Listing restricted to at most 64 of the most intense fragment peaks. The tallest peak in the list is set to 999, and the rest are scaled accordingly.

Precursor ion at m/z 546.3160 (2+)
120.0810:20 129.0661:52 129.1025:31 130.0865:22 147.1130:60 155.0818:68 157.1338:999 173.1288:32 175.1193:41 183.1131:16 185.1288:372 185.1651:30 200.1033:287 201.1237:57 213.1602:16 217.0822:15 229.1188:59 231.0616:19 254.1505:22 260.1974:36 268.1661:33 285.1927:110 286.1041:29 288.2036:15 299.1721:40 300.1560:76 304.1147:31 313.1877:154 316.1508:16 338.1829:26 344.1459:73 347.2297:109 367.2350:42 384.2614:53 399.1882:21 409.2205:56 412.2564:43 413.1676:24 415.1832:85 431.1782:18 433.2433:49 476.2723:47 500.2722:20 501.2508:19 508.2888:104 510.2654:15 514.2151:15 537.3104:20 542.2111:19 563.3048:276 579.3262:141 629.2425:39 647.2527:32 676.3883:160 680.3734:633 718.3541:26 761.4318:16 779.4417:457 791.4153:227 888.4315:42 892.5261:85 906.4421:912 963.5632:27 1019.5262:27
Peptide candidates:
#1 GAALVTAVAYR | 0.99
Modified residues: none; Molecular formula: C49H82N14O14; Explained intensity: 34%; Bond coverage: 9 of 10; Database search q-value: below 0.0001
Peak identities: 129.07 b2; 175.12 y1; 200.10 b3; 285.19 a4; 313.19 b4; 338.18 y2; 384.26 a5; 409.22 y3; 412.26 b5; 508.29 y4; 537.31 precursor-18^2; 579.33 y5; 680.37 y6; 761.43 y7-18; 779.44 y7; 892.53 y8; 963.56 y9
Probably co-isolated: ALDDISESIK, 2+, precursor 545.79. Ions: 147.11 y1; 185.13 b2; 260.20 y2; 300.16 b3; 347.23 y3; 415.18 b4; 476.27 y4; 563.30 y5; 676.39 y6; 791.42 y7; 906.44 y8; 1019.53 y9

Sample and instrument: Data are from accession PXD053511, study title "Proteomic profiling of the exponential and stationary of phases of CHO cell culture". organism=Cricetulus griseus. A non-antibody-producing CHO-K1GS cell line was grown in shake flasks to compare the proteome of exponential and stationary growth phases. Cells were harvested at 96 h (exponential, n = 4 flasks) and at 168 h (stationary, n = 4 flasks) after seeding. The sample: strain: CHO-K1GS (non-antibody producing); material: cell pellet; medium: CD FortiCHO with 4 mM L-glutamine; treatment: cycloheximide before harvest; dose: 100 µg/ml for 5 min; time: 96 h (exponential phase). Peptides were generated by digestion with trypsin. For these measurements the instrument was Orbitrap Eclipse and fragmentation was done by HCD.